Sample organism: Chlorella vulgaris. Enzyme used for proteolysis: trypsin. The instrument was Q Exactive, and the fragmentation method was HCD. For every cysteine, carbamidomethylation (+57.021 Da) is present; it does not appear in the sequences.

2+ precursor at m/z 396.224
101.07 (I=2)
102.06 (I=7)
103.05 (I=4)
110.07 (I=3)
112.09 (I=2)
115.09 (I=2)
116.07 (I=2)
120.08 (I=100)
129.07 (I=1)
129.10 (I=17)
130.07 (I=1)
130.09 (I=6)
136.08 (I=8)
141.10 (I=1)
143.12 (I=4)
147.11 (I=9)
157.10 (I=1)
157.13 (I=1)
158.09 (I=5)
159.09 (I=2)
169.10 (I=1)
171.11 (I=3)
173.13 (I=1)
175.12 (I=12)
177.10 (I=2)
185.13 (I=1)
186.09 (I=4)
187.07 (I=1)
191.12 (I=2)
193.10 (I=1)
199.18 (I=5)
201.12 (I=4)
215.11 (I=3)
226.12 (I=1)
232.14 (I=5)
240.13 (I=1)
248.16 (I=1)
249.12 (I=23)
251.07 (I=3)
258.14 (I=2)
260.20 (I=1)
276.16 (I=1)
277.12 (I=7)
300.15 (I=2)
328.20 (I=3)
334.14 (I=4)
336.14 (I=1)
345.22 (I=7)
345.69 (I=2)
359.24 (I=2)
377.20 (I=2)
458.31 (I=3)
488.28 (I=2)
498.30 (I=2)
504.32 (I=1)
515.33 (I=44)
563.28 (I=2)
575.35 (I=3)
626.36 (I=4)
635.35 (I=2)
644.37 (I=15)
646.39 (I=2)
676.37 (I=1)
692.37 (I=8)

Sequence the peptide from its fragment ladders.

The neutral mass is 790.433 Da for the 2+ precursor at m/z 396.224.

y series, read from the C-terminus, beginning at water plus a proton (19.018):
y1 175.12: +156.10 = R
y2 232.14: +57.02 = G
y3 345.22: +113.08 = L/I
y4 458.31: +113.09 = L/I
y5 515.33: +57.02 = G
y6 644.37: +129.04 = E
Delta mass, final y ion to intact peptide (MH+): 147.07 = F

We read the b series from the N-terminus, starting from a proton (1.007):
b2 277.12: +276.11 = perhaps E + F (order unknown)
b3 334.14: +57.02 = G

Result: FEGLIGR, 790.434 Da (calculated). The ladders do not distinguish L from I.

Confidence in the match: 99%
Annotation:
imm. F: 120.08
y(5): 515.33
a(2): 249.12
y(6): 644.37
y(1): 175.12
y(3): 345.22
imm. E: 102.06
b(2): 277.12
y(2): 232.14
y(1)-NH3: 158.09
b(3): 334.14
int GL-CO: 143.12
y(6)-H2O: 626.36
y(2)-NH3: 215.11
y(3)-NH3: 328.20
int GL: 171.11
y(4): 458.31
imm. R-NH3: 112.09
y(5)-NH3: 498.30
int EGL: 300.15
int EG: 187.07